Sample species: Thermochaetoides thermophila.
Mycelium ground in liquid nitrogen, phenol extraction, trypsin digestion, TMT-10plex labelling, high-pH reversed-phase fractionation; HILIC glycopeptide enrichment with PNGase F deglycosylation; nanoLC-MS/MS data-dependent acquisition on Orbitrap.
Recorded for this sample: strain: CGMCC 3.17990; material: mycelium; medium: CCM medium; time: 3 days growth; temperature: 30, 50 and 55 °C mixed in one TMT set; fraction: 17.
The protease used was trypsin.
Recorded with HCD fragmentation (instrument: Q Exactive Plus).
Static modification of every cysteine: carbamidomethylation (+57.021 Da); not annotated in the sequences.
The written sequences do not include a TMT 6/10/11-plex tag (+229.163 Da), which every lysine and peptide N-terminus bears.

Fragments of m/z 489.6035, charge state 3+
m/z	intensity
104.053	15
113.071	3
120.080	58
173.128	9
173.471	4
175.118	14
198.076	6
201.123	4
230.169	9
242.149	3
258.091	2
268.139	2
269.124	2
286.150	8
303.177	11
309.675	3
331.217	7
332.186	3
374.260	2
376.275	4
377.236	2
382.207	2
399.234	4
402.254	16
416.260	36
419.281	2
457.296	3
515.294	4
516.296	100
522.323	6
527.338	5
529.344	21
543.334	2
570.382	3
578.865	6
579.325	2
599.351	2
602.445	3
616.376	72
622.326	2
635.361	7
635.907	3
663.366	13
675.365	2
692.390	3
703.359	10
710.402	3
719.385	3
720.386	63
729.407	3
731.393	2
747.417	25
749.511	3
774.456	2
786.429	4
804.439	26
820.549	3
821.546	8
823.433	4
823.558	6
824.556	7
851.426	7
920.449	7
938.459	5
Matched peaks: y1 (175.118); y2 (303.177); y3 (416.260); y4 (529.344); y5 (616.376); y6 (747.417); y7 (804.439); b1 (331.217); b2 (402.254); b3 (516.296); b4 (663.366); b5 (720.386); b6 (851.426); b7 (938.459); y2-NH3 (286.150); y3-NH3 (399.234); y5-NH3 (599.351); y6-H2O (729.407); y7-H2O (786.429); b5-NH3 (703.359); b7-H2O (920.449); a2 (374.260); a5 (692.390); a6 (823.433); int. SL-CO (173.128); int. SL (201.123); int. LQ (242.149); immonium M (104.053); immonium F (120.080); whole tag (230.169)
Hits:
  TANFGMSLLQR - 0.99
Modifications: only the fixed ones; Precursor error: -1.9 ppm; Intensity explained: 82%; Protein: Presequence protease, mitochondrial (CTHT_0066280, G0SGG8); Organism: Chaetomium thermophilum; Observed mass: 1465.789 Da; Order taken from the database: none